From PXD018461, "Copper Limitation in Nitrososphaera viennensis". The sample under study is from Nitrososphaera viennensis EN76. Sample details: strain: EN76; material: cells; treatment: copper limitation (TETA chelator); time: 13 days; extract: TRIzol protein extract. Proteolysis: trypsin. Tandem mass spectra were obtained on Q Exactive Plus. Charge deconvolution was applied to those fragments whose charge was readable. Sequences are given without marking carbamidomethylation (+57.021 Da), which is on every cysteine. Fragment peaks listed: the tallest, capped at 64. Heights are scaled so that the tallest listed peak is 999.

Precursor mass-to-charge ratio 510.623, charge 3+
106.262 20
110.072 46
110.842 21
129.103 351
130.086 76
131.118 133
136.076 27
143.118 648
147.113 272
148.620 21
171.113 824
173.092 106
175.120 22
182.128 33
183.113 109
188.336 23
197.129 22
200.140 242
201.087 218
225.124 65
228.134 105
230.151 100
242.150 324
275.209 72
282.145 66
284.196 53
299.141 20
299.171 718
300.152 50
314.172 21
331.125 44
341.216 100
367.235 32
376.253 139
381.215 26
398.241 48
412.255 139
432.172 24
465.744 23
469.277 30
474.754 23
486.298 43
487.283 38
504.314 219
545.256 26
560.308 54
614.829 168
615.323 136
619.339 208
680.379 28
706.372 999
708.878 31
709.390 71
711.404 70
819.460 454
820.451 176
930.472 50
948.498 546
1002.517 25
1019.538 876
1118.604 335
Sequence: LGLQVAELSDQTKK, 0.99
Mods: none; Formula: C66H116N18O23; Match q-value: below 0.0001; Observed mass: 1528.847 Da
Labelled peaks:
129.10 → y1-H2O
130.09 → y1-NH3
143.12 → a2
147.11 → y1
171.11 → b2
173.09 → internal-AE-CO
200.14 → internal-QV-CO
201.09 → internal-AE
228.13 → internal-QV
230.15 → internal-TK
242.15 → internal-LQ
275.21 → y2
284.20 → b3
299.17 → internal-GLQ
314.17 → internal-AEL
331.13 → internal-SDQ
341.22 → internal-LQV
376.25 → y3
398.24 → internal-GLQV
412.26 → b4
432.17 → internal-SDQT
465.74 → y8-H2O(2+)
474.75 → y8(2+)
486.30 → y4-H2O
487.28 → y4-NH3
504.31 → y4
614.83 → y11-H2O(2+)
615.32 → y11-NH3(2+)
619.34 → y5
680.38 → y12(2+)
706.37 → y6
711.40 → b7
819.46 → y7
948.50 → y8
1002.52 → y9-NH3
1019.54 → y9
1118.60 → y10